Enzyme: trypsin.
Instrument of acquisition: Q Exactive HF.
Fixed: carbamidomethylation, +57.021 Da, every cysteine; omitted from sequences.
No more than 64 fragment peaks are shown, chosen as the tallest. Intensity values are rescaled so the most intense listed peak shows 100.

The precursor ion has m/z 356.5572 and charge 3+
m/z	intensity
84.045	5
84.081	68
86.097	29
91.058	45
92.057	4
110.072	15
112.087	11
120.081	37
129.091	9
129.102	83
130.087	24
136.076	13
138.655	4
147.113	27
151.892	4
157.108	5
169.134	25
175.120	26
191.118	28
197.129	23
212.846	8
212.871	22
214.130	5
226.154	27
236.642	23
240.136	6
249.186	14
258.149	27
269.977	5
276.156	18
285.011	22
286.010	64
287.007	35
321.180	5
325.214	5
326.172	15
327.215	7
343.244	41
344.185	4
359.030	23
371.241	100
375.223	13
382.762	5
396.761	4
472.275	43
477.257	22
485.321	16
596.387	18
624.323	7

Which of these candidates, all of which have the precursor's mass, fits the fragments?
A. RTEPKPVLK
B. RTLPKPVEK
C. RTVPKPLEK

Select B (RTLPKPVEK).

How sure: near certain, 99%
Ion assignments: 371.241 (b3), 129.102 (y1-H2O), 84.081 (immonium K-NH3), 472.275 (y4), 343.244 (a3), 86.097 (immonium L/I), 147.113 (y1), 130.087 (y1-NH3), 236.642 (y4²⁺), 596.387 (b5), 276.156 (y2), 326.172 (internal-PVE), 375.223 (y3), 112.087 (immonium R-NH3), 84.045 (immonium E-H2O), 396.761 (b7²⁺)